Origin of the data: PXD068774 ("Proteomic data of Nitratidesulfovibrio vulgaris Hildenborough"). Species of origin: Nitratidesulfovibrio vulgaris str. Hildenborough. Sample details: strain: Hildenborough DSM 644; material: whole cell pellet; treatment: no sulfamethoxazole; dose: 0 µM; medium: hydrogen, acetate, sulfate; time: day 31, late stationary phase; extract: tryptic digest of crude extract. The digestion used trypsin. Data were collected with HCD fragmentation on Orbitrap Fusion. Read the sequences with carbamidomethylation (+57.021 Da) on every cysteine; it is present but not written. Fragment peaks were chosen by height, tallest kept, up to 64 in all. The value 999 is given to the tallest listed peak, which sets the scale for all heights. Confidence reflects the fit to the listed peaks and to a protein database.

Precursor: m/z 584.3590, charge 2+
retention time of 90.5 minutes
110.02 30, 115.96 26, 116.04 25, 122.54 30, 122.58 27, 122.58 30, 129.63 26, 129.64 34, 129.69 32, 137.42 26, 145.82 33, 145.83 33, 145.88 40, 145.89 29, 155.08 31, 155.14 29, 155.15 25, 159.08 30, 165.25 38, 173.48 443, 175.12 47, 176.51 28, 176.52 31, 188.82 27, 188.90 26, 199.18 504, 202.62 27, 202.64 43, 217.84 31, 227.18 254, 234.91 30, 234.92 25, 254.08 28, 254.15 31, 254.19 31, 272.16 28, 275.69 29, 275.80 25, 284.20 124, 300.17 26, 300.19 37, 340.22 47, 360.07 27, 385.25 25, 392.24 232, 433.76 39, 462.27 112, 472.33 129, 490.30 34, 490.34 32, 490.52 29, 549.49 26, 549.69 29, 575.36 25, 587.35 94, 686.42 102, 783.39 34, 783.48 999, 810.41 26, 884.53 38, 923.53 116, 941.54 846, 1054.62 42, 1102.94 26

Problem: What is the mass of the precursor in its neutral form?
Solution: First m/z − 1.00728, then × 2: 1166.703 Da.

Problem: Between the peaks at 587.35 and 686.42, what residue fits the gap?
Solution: The residue matching the gap of 99.07 is valine (V), residue mass 99.07.

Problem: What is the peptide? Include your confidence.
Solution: LLGTPVDLIAR
Assignment confidence: very strong, 99%

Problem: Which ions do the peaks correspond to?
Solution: 175.12: y1 +R, 472.33: y4 +LIA, 587.35: y5 +D, 686.42: y6 +V, 783.48: y7 +P, 392.24: y7²⁺, 884.53: y8 +T, 941.54: y9 +G, 1054.62: y10 +L, 227.18: b2 +LL, 284.20: b3 +G, 385.25: b4 +T, 433.76: y8-H2O²⁺, 923.53: y9-H2O, 462.27: y9-H2O²⁺, 199.18: a2, 575.36: p-H2O²⁺, 159.08: int. GT, 254.15: int. LGT-H2O, 272.16: int. LGT

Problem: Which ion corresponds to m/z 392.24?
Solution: m/z 392.24 is y7²⁺: the last 7 residues (PVDLIAR), charge 2+.

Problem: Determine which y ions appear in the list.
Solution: y1, y4, y5, y6, y7, y8, y9 and y10.

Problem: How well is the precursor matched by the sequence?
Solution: The error is +1.0 ppm, given a calculated m/z of 584.3584.